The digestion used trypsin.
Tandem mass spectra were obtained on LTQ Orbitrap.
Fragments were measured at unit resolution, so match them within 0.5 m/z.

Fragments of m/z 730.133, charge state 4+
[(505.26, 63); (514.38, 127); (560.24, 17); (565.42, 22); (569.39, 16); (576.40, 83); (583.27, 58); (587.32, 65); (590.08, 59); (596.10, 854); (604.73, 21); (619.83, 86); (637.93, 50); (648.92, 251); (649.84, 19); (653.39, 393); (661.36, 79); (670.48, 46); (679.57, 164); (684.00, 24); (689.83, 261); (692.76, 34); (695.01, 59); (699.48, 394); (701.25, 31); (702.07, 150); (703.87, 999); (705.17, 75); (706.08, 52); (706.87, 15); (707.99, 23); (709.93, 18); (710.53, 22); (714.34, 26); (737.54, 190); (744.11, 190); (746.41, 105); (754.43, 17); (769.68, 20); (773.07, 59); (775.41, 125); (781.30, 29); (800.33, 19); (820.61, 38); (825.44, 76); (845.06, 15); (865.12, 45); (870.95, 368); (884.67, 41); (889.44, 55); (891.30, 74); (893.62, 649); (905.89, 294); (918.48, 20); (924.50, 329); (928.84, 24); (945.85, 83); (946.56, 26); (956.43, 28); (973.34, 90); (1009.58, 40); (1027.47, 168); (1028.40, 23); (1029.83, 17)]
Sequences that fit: {"TTPPSVYPLAPGSAAQTNSM[Carbamidomethyl]VTLGC[Carbamidomethyl]LVK": 0.35, "another sequence or form": 0.65}
Ion assignments:
ion	m/z
y5	576.40
y18²⁺	945.85
b6	583.27
b7	746.41
b9	956.43
b10	1027.47
b10²⁺	514.38
b10-H2O	1009.58
b10 isotope	1028.40